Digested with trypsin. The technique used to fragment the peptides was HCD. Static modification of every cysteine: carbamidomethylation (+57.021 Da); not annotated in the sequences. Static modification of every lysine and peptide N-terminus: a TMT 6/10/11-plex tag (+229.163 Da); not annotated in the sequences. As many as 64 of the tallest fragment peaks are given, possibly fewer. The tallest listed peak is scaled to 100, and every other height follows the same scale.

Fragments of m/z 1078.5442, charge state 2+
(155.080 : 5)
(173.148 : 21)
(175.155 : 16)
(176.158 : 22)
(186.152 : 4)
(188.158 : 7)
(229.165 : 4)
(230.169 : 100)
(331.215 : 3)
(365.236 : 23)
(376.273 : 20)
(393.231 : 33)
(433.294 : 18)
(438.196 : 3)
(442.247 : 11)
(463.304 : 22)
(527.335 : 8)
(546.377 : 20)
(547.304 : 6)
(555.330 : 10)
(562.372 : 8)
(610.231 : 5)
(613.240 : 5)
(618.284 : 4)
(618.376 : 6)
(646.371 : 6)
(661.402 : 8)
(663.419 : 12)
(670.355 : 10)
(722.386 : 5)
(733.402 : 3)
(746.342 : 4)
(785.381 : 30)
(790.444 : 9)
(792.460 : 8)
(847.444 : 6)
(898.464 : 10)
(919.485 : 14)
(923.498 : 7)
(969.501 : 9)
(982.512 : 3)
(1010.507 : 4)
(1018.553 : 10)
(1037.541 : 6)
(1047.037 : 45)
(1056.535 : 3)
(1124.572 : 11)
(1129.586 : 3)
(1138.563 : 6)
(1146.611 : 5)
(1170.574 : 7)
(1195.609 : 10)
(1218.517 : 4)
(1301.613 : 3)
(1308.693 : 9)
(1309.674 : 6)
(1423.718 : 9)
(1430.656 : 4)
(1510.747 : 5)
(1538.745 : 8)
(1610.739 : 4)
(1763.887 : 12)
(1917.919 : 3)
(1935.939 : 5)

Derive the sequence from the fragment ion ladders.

Precursor: m/z 1078.5442; charge: 2+; neutral mass: 2155.074 Da.

y series, C-terminal residue first, counted from water plus a proton (19.018):
y1 376.273: +357.255 = K(+229.16)
y2 463.304: +87.031 = S
y3 562.372: +99.068 = V
y4 663.419: +101.047 = T
y5 792.460: +129.041 = E
y6 923.498: +131.038 = M
y7 1037.541: +114.043 = N
y8 1124.572: +87.031 = S
y9 1195.609: +71.037 = A
y10 1308.693: +113.084 = L/I
y11 1423.718: +115.025 = D
Difference between MH+ and the last y ion: 732.36 = a gap, left open

Result: (732.36 Da)DLASNMETVSK, incomplete where a mass is shown. L = Leu or Ile.

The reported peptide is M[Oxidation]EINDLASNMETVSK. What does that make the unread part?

732.36 Da is [TMT6plex]-M[Oxidation]EIN, whose residues add up to 732.368.
Whole peptide: calculated 2155.091 Da, measured 2155.074.

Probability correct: 0.99
Explained peaks: 230.169 is cleaved tag; 376.273 is y1; 442.247 is b2-CH4SO; 463.304 is y2; 555.330 is b3-CH4SO; 562.372 is y3; 663.419 is y4; 792.460 is y5; 923.498 is y6; 1037.541 is y7; 1124.572 is y8; 1195.609 is y9; 1308.693 is y10; 1423.718 is y11
Looks chimeric with: YPGVSNYQVEEDIGK/2 at m/z 1078.56, with 433.294 is y2; 546.377 is y3; 547.304 is b3; 646.371 is b4; 661.402 is y4; 733.402 is b5; 790.444 is y5; 847.444 is b6; 919.485 is y6; 1010.507 is b7; 1018.553 is y7; 1138.563 is b8; 1146.611 is y8; 1309.674 is y9; 1510.747 is y11; 1610.739 is b12; 1763.887 is y14